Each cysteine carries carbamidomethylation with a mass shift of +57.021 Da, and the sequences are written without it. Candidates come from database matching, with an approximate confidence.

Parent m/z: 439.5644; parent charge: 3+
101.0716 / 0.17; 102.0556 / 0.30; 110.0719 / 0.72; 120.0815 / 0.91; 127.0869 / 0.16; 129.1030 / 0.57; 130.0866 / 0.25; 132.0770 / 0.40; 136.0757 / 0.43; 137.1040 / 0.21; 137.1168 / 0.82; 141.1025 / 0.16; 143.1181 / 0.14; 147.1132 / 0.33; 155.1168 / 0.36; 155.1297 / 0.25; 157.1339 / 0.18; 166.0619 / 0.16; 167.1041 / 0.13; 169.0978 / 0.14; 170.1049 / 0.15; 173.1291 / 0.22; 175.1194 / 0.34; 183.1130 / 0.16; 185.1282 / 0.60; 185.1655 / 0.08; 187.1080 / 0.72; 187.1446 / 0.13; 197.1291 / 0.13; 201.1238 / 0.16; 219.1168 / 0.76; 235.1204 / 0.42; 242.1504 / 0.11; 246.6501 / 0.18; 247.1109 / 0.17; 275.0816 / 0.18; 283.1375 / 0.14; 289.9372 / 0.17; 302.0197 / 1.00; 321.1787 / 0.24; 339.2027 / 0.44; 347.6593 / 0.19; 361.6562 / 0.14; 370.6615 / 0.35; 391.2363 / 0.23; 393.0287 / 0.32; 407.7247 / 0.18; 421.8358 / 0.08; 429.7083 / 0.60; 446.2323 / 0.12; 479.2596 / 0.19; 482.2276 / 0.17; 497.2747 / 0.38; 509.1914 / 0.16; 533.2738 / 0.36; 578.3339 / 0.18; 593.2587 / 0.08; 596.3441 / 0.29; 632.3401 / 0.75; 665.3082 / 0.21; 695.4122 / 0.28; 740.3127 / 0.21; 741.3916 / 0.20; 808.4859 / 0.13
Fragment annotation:
- 185.1282: y1 +R[+10.0083]
- 242.1504: y2 +G
- 339.2027: y3 +P
- 170.1049: y3++
- 497.2747: y5 +GT
- 596.3441: y6 +V
- 695.4122: y7 +V
- 808.4859: y8 +I
- 275.0816: b2 +NC
- 509.1914: b4 +PH
- 479.2596: y5-H2O
- 578.3339: y6-H2O
- 110.0719: H immonium
Top candidate: NCPHIVVGTPGR[+10.0083]
How sure: very high
Precursor mass error: +1.5 ppm
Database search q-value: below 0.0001
Source protein: Spliceosome RNA helicase DDX39B (DDX39B, Q13838)
Location: 164-175
Neutral mass: 1315.671 Da

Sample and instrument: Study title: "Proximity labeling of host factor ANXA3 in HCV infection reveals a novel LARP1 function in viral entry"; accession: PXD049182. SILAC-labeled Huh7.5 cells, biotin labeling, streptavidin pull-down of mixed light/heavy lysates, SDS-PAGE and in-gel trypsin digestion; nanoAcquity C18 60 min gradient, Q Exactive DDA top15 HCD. Digestion protease: trypsin. MS2 spectra: HCD, acquired on Q Exactive.